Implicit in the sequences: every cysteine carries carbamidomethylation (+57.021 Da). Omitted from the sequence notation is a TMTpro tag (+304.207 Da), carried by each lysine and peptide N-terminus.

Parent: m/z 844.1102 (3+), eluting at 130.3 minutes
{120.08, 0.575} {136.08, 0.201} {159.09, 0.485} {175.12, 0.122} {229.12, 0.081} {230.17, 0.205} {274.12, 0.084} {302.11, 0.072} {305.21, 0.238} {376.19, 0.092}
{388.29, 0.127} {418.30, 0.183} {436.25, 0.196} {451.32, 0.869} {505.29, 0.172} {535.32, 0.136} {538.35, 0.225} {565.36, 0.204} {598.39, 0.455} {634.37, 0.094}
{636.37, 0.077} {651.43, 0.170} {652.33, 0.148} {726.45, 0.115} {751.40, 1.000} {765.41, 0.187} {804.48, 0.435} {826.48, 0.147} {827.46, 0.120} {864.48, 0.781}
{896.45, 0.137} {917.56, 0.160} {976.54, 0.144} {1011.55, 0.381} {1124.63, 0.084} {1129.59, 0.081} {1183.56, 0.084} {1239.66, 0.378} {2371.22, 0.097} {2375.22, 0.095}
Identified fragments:
| m/z | ion |
|---|---|
| 451.32 | y1+ |
| 598.39 | y2+ |
| 726.45 | y3+ |
| 976.54 | y5+ |
| 436.25 | b1+ |
| 535.32 | b2+ |
| 636.37 | b3+ |
| 751.40 | b4+ |
| 864.48 | b5+ |
| 1011.55 | b6+ |
| 1124.63 | b7+ |
| 1239.66 | b8+ |
| 229.12 | int(DI) |
| 274.12 | int(DW-CO) |
| 302.11 | int(DW) |
| 376.19 | int(DIF) |
| 120.08 | imm(F) |
| 136.08 | imm(Y) |
| 159.09 | imm(W) |
| 305.21 | cleaved tag |
Putative peptide: MVTDIFLDWESYQFK
Probability: 0.99
Elemental formula: C107[13C]14H178N20[15N]4O32S
Theoretical neutral mass: 2529.3111 Da
Matched intensity: 67%
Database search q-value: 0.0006
Protein: Small subunit processome component 20 homolog (Utp20, Q5XG71)
Measured neutral mass: 2529.309 Da
Residues whose order the peaks leave open: W9-E10, S11-Y12

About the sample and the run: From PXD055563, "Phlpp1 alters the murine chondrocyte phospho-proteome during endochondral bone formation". The sample was sourced from Mus musculus. Experimental condition: material: chondrocytes; extract: total protein (unenriched); fraction: 02. The peptides come from proteins digested with trypsin. Instrument | Orbitrap Fusion Lumos.